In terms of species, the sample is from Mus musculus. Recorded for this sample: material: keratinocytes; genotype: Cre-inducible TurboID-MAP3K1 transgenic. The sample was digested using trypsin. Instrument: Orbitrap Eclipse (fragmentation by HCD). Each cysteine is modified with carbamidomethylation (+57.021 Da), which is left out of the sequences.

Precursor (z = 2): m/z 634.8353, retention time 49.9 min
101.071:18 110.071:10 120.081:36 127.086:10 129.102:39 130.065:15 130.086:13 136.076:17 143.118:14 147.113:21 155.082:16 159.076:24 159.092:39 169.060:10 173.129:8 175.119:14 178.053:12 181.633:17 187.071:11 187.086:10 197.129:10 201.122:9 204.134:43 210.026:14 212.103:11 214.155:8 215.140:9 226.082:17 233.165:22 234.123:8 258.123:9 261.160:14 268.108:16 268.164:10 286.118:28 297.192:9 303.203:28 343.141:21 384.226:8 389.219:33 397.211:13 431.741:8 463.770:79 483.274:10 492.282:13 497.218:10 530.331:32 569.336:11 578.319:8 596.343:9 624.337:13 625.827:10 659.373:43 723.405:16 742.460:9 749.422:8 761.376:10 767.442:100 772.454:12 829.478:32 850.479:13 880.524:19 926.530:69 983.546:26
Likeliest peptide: [Formyl]-AWGPGLEGGIVGK
Match confidence: 85%
Mods: formylation on the N-terminus | Elemental formula: C58H89N15O17 | Monoisotopic mass: 1267.6561 Da | Precursor mass error: -0.0 ppm | Bonds covered: 9 of 12 | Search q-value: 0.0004 | Taxon: Mus musculus
Peak labels: 147.113 y(1), 204.134 y(2), 303.203 y(3), 530.331 y(6), 659.373 y(7), 772.454 y(8), 829.478 y(9), 926.530 y(10), 463.770 y(10)²⁺, 983.546 y(11), 492.282 y(11)²⁺, 286.118 b(2), 343.141 b(3), 497.218 b(5), 129.102 y(1)-H2O, 130.086 y(1)-NH3, 483.274 y(11)-H2O²⁺, 268.108 b(2)-H2O, 258.123 a(2), 625.827 prec-H2O²⁺, 127.086 int. GP-CO, 155.082 int. GP, 159.076 int. EG-CO, 169.060 int. EG-H2O, 187.071 int. EG, 212.103 int. GPG, 268.164 int. PGL, 397.211 int. PGLE, 159.092 imm(W)